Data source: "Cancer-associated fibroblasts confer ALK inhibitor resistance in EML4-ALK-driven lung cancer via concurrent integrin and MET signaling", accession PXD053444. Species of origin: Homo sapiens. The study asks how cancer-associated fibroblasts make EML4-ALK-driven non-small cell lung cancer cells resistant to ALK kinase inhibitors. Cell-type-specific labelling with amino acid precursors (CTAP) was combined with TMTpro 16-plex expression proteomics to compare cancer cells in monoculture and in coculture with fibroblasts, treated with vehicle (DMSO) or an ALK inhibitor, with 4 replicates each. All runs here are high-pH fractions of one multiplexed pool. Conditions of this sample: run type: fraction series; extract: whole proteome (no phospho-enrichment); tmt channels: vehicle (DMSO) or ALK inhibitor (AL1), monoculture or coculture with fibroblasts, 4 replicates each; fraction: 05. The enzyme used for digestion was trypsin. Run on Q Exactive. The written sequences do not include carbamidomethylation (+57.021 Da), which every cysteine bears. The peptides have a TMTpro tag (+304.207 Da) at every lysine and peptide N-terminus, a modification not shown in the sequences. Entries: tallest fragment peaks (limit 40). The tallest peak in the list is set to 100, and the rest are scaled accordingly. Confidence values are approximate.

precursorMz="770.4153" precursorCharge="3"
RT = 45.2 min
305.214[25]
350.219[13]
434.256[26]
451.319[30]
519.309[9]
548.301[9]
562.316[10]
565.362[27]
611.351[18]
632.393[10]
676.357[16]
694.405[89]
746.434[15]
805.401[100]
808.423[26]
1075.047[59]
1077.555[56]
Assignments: b4 (805.401); y3 (694.405); y1 (451.319); y2 (565.362); b11 2+ (808.423); b1 (434.256); intact tag (305.214); b3 (676.357); b2 (548.301)
Shortlist: {"ENQEPLRSLEDENK": 0.99}
PTMs: only the fixed ones
Chemical formula: C85[13C]14H163N23[15N]4O35
Calculated monoisotopic mass: 2308.2156 Da
Matched intensity: 65%
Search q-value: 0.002
Species: Homo sapiens
Residues whose order the peaks leave open: P5-D11